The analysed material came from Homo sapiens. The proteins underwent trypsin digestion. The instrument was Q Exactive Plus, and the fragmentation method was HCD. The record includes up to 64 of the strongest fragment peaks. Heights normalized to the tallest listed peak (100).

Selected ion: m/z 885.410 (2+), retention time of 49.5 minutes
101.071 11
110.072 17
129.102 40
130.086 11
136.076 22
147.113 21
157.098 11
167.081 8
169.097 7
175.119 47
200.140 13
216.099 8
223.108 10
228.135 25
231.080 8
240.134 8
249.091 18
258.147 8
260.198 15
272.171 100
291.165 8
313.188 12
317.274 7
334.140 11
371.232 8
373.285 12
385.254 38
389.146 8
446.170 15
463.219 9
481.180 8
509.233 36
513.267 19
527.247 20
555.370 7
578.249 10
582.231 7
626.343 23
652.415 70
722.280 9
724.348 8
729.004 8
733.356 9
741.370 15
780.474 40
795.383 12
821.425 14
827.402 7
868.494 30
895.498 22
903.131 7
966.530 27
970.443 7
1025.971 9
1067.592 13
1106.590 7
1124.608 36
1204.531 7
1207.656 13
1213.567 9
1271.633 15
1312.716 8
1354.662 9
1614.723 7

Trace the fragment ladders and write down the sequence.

The neutral mass is 1768.805 Da for the 2+ precursor at m/z 885.410.

y ladder as read from the C-terminus, with water plus a proton (19.018) as the base:
y1 175.119: +156.101 = R
y2 272.171: +97.052 = P
y3 385.254: +113.083 = L/I
y5 555.370: +170.116 = a gap consistent with A + V, or G + L/I
y6 652.415: +97.045 = P
y7 780.474: +128.059 = Q
y8 895.498: +115.024 = D
y9 966.530: +71.032 = A
y10 1067.592: +101.062 = T
y11 1124.608: +57.016 = G
y12 1271.633: +147.025 = M(+15.99)
Going from the last y ion to the whole peptide (MH+): 498.18 = an open gap

Together the steps give [gap 498.18]M[+15.9949]GTADQP[gap 170.116]LPR, with each open stretch written as its mass. I and L are not distinguished.

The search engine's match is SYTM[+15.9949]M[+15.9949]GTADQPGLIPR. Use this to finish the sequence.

The gap of 498.18 is SYTM[+15.9949], calculated 498.178.
The gap of 170.116 is GL, calculated 170.106.
Total: 1768.812 Da calculated, 1768.805 Da from the precursor.

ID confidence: 99%
Peak labels: y2 = 272.171, y6 = 652.415, y1 = 175.119, y7 = 780.474, y3 = 385.254, y11 = 1124.608, y9 = 966.530, y8 = 895.498, imm(Y) = 136.076, TM[+15.9949] internal = 249.091, y12 = 1271.633, y10 = 1067.592, b3-18 = 334.140, imm(Q) = 101.071, a2 = 223.108, b4-18 = 481.180, TM[+15.9949]-18 internal = 231.080, y11-18 = 1106.590, y5 = 555.370